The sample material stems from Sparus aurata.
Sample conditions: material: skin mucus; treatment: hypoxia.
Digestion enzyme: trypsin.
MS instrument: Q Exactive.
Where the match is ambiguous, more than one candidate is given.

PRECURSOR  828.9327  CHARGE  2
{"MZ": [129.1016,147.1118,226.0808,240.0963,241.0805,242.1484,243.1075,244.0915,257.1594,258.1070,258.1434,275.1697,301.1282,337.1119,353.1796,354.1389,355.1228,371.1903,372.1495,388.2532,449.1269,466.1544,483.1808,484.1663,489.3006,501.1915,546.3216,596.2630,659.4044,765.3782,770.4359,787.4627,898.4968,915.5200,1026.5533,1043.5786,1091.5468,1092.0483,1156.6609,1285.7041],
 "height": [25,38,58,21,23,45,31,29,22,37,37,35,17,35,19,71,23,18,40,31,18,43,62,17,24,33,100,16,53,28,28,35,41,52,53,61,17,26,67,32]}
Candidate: ENQELQQQLGTLQK - 99%
Modifications: none; Chemical formula: C69H117N21O26; Precursor mass error: +1.8 ppm; Share of listed intensity explained: 86%; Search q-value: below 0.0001; Protein match: Diaphanous related formin 1 (DIAPH1, A0A671U9X0); Protein positions: 430-443; Taxon: Sparus aurata; Neutral mass: 1655.851 Da
Peak annotations:
y1-18	129.1016
y1	147.1118
b2-18	226.0808
internal-QE-18	240.0963
internal-LQ	242.1484
internal-NQ	243.1075
b2	244.0915
y2-18	257.1594
internal-QE	258.1070
y2-17	258.1434
y2	275.1697
internal-QEL-18	353.1796
b3-18	354.1389
b3-17	355.1228
internal-QEL	371.1903
b3	372.1495
y3	388.2532
b4-18	483.1808
b4-17	484.1663
y4	489.3006
b4	501.1915
y5	546.3216
b5-18	596.2630
y6	659.4044
y7-17	770.4359
y7	787.4627
y8-17	898.4968
y8	915.5200
y9-17	1026.5533
y9	1043.5786
y10	1156.6609
y11	1285.7041